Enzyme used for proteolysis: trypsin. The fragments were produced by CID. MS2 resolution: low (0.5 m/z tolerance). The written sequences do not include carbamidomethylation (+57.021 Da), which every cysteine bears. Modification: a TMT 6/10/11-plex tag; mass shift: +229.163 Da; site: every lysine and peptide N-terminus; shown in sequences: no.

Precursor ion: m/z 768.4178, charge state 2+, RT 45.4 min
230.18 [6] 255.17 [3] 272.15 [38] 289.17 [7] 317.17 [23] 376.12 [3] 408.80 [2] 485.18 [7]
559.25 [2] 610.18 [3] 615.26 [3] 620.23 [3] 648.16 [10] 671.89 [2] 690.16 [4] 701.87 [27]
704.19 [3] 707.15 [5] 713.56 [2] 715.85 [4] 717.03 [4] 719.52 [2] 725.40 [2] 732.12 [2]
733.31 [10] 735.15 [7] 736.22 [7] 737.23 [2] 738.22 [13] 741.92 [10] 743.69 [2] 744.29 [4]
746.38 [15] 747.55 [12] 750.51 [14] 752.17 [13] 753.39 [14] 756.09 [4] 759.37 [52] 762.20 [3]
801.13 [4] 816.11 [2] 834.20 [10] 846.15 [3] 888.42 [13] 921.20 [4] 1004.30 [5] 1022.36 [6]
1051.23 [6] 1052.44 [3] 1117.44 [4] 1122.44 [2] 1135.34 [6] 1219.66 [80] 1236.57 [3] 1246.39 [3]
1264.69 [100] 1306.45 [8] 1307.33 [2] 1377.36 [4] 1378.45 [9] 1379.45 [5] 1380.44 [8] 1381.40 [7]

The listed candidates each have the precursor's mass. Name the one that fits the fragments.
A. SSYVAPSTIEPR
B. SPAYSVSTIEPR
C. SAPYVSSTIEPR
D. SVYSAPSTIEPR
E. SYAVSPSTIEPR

Answer: B

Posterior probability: 99%
Peak assignments:
m/z 1264.69: b10
m/z 1219.66: y11
m/z 759.37: prec-H2O 2+
m/z 272.15: y2
m/z 317.17: b1
m/z 888.42: y8
m/z 648.16: b4
m/z 834.20: b6
m/z 735.15: b5
m/z 289.17: a1
m/z 485.18: b3
m/z 1022.36: b8
m/z 1117.44: b9-H2O
m/z 255.17: y2-NH3
m/z 615.26: y5
m/z 620.23: a4
m/z 1236.57: a10
m/z 1122.44: y10